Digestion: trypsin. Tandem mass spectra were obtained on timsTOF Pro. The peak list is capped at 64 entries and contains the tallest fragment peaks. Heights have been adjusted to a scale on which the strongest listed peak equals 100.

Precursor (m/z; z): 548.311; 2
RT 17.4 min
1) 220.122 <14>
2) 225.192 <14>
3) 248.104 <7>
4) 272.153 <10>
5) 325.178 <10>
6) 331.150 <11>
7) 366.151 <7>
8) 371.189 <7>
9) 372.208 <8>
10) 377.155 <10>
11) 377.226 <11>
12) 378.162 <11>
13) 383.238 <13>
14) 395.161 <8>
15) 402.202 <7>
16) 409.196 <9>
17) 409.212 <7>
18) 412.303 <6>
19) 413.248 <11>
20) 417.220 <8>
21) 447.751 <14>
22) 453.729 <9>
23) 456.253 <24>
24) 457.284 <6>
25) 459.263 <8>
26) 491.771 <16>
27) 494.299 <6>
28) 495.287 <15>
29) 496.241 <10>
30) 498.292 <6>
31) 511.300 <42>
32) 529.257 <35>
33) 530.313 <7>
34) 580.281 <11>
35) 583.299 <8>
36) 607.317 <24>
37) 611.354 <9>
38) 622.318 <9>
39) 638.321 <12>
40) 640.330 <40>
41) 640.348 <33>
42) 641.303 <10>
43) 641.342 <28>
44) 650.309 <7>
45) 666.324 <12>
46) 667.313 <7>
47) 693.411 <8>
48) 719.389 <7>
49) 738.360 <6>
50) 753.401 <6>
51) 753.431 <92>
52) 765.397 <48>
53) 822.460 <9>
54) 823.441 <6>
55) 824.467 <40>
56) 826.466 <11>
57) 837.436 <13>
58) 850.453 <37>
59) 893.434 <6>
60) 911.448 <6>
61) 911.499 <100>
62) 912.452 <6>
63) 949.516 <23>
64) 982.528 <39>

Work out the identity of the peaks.
- 383.238: y3
- 511.300: y4
- 640.348: y5
- 753.431: y6
- 824.467: y7
- 911.499: y8
- 456.253: y8(2+)
- 982.528: y9
- 491.771: y9(2+)
- 850.453: b8
- 949.516: b9

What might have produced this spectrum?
{"LASALEQHVK": "confident, 99%"}

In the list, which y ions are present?
y3, y4, y5, y6, y7, y8 and y9.

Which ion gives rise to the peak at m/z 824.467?
Peak at m/z 824.467, assigned y7: the last 7 residues (ALEQHVK), charge 1+.

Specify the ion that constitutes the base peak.
The ion observed at m/z 911.499 is y8. It represents the last 8 residues (SALEQHVK), charge 1+.

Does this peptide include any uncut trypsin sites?
There are none.